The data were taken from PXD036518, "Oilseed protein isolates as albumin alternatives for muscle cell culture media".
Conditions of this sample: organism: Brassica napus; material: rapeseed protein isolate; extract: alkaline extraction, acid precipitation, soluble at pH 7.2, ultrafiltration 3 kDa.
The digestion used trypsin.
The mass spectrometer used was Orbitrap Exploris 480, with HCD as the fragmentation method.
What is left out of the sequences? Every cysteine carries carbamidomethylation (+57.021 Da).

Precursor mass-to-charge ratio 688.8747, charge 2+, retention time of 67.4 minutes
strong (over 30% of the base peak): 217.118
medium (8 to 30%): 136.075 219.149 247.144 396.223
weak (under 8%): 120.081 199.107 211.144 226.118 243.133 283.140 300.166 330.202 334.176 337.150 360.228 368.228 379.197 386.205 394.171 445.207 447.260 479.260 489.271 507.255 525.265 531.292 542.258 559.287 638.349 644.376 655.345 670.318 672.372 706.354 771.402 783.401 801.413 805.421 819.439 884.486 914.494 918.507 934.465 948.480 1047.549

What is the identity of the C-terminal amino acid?
That is threonine (T).

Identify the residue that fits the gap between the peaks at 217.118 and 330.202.
Taking the difference yields 113.084, in agreement with leucine or isoleucine (L/I), residue mass 113.084.

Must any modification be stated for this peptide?
No, none.

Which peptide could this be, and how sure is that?
FVIEPQGLYLPT (confident, 99%)

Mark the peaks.
217.12 is y2 | 330.20 is y3 | 247.14 is b2 | 360.23 is b3 | 489.27 is b4 | 771.40 is b7 | 884.49 is b8 | 1047.55 is b9 | 199.11 is y2-18 | 219.15 is a2 | 211.14 is int. LP | 226.12 is int. PQ | 243.13 is int. IE | 283.14 is int. PQG | 334.18 is int. GLY | 396.22 is int. PQGL | 447.26 is int. GLYL | 559.29 is int. PQGLY | 672.37 is int. PQGLYL | 120.08 is imm F | 136.08 is imm Y

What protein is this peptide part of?
Cruciferin CRU4 (CRU4, P33522, Brassica napus), residues 70 to 81 (not unique: other genes encoding it, 5).

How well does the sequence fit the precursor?
Theory gives m/z 688.8767; the error is then -2.8 ppm.

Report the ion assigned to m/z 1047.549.
What appears at m/z 1047.549 is b9, namely the first 9 residues (FVIEPQGLY), charge 1+.